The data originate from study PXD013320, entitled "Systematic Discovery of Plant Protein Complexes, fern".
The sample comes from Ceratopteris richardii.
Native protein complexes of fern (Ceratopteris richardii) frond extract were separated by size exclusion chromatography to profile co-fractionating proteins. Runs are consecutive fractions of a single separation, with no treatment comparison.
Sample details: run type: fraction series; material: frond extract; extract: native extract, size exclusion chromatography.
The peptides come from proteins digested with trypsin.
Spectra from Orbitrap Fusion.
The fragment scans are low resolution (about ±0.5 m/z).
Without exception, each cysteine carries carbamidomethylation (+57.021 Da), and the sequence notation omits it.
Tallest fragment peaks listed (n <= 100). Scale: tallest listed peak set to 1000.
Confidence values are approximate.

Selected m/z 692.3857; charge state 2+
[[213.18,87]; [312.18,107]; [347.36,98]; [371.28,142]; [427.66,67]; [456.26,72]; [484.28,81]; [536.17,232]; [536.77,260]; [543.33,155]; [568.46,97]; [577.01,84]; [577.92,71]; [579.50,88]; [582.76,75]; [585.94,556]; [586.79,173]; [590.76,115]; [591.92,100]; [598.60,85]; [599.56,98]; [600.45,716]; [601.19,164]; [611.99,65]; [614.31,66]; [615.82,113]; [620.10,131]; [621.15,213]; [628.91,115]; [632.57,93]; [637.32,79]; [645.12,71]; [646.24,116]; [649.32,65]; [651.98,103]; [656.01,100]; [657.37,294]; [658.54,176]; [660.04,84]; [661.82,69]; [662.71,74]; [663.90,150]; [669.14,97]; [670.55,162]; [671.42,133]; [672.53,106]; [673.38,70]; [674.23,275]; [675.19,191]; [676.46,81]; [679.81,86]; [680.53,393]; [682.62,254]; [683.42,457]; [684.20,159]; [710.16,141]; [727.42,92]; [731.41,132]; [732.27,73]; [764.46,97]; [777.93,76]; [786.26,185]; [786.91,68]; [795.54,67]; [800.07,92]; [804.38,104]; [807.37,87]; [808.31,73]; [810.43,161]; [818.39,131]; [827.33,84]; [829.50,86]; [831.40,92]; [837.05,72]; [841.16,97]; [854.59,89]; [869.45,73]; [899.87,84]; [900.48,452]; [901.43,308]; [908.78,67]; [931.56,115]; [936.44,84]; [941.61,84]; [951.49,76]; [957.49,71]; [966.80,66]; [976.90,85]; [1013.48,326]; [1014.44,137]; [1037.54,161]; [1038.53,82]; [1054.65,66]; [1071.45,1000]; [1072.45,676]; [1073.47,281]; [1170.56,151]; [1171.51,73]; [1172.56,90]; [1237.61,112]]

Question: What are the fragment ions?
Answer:
y3 +TVK 347.36
y5 +PV 543.33
y6 +N 657.37
y8 +NE 900.48
y9 +I 1013.48
y10^2 +W 600.45
b3 +ALW 371.28
b4 +I 484.28
b6 +NE 727.42
b9 +NPV 1037.54
b11 +TV 1237.61
a4 456.26
p-18^2 683.42
y8 13C 901.43
y9 13C 1014.44
b9 13C 1038.53

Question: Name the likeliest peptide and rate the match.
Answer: ALWINENPVTVK
Probability: 99%

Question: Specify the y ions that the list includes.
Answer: y3, y5, y6, y8, y9 and y10.

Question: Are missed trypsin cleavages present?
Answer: Missed cleavages: none.